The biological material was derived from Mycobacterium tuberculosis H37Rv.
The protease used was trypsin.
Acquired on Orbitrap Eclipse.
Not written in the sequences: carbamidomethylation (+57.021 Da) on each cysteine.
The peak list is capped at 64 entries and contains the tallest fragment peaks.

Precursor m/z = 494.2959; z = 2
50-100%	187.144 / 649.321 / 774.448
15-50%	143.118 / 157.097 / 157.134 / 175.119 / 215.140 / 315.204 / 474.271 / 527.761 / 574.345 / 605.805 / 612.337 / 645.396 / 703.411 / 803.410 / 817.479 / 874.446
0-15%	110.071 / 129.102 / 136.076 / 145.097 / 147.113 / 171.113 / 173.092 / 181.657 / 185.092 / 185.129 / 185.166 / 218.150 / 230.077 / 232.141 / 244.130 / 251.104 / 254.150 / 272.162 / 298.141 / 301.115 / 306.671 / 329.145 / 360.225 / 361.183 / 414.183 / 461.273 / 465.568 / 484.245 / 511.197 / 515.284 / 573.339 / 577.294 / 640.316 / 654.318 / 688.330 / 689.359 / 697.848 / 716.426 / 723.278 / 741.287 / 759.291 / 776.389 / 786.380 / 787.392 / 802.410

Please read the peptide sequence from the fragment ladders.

The precursor's neutral mass is 986.577 Da, given m/z 494.2959 and charge 2+.

Starting from water plus a proton (19.018), the y series reads from the C-terminus:
y1 147.113: +128.095 = K
y2 218.150: +71.037 = A
y4 360.225: +142.075 = a mass that would fit A + A
y5 461.273: +101.048 = T
y7 645.396: +184.123 = a gap, perhaps A + L/I
y8 716.426: +71.030 = A
y9 817.479: +101.053 = T
Spacing between the final y ion and MH+: 170.11 = a gap, perhaps A + V, or G + L/I

b series, reading in from the N-terminus, initial value a proton (1.007):
b2 171.113: +170.106 = a gap, perhaps A + V, or G + L/I
b3 272.162: +101.049 = T

Together the steps give <gap 170.106>TA<gap 184.123>T<gap 142.075>AK, with each open stretch written as its mass.

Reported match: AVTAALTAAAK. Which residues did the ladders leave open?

AV weighs 170.106, for the gap of 170.106.
AL weighs 184.121, for the gap of 184.123.
AA weighs 142.074, for the gap of 142.075.
Total: 986.576 Da calculated, 986.577 Da from the precursor.

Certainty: 99%
Annotation: 129.102 (y1-H2O+); 143.118 (a2+); 147.113 (y1+); 171.113 (b2+); 218.150 (y2+); 254.150 (b3-H2O+); 272.162 (b3+); 360.225 (y4+); 461.273 (y5+); 645.396 (y7+); 716.426 (y8+); 817.479 (y9+)
Likely also present: LANDVLEGR [z=2] - 175.119 (y1+); 185.129 (b2+); 232.141 (y2+); 361.183 (y3+); 474.271 (y4+); 573.339 (y5+); 802.410 (y7+)